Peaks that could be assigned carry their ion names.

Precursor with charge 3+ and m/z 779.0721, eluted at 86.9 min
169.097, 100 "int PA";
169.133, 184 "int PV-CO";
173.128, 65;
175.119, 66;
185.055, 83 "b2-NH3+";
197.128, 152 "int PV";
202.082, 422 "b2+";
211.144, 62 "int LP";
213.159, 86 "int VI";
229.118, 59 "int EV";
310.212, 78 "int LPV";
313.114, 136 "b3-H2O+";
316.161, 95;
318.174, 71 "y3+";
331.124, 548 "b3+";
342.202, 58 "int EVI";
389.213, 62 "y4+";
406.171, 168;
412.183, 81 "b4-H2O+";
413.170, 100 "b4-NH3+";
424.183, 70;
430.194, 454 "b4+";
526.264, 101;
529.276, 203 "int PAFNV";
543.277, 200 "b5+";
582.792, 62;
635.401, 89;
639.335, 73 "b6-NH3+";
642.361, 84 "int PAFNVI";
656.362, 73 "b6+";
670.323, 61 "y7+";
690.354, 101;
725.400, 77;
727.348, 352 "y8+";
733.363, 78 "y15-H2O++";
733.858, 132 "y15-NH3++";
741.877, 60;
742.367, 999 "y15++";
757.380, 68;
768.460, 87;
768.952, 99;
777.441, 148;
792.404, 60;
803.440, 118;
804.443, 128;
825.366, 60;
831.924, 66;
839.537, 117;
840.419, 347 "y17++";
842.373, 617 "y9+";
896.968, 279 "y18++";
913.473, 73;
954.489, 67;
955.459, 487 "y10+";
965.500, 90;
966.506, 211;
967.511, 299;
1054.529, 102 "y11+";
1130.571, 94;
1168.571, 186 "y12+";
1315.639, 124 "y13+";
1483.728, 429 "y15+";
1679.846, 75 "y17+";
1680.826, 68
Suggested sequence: NSEVILPVPAFNVIN[+0.9840]GGSHAGNK
Confidence: firm, 99%
Precursor mass error: -1.0 ppm
Cleavages seen: 15 of 22
Protein: Alpha-enolase (ENO1, P06733)
Location: 140-162
Protein's organism: Homo sapiens
Measured neutral mass: 2334.194 Da

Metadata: The specimen is from Homo sapiens. The sample: strain: NB4; material: cells; medium: RPMI-1640; method: label-free nanoLC-MS/MS, Q Exactive, Top10 HCD. Fragmentation used: HCD.